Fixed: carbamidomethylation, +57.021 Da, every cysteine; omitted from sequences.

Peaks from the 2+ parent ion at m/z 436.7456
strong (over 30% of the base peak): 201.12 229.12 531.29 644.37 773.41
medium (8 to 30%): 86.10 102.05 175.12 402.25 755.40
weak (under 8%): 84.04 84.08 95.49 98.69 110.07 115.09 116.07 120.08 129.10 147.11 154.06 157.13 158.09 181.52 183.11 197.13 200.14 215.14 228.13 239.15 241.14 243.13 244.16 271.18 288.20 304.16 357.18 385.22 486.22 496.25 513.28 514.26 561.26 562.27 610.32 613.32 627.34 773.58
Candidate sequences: {"VEIENIR": "99%"}
Modified residues: none | Chemical formula: C37H65N11O13 | Error: +0.4 ppm | Intensity explained: 86% | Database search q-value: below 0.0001 | From protein: FACT complex subunit (FACT140, A0A125YHC4) | Location: 250-256 | Organism: Toxoplasma gondii | Precursor neutral mass: 871.477 Da | Residues whose order the peaks leave open: none
Identified fragments: 84.04 (imm(E-H2O)); 86.10 (imm(L/I)); 102.05 (imm(E)); 158.09 (y1-NH3); 175.12 (y1); 200.14 (internal NI-CO); 201.12 (a2); 215.14 (internal EI-CO); 228.13 (internal NI); 229.12 (b2); 243.13 (internal EI); 271.18 (y2-NH3); 288.20 (y2); 357.18 (internal IEN); 385.22 (y3-NH3); 402.25 (y3); 486.22 (internal EIEN); 513.28 (y4-H2O); 514.26 (y4-NH3); 531.29 (y4); 627.34 (y5-NH3); 644.37 (y5); 755.40 (y6-H2O); 773.41 (y6)

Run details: The biological material was derived from Toxoplasma gondii ME49. Conditions of this sample: strain: ME49; extract: in-gel tryptic digest. The proteins underwent trypsin digestion. Spectrometer: Orbitrap Eclipse.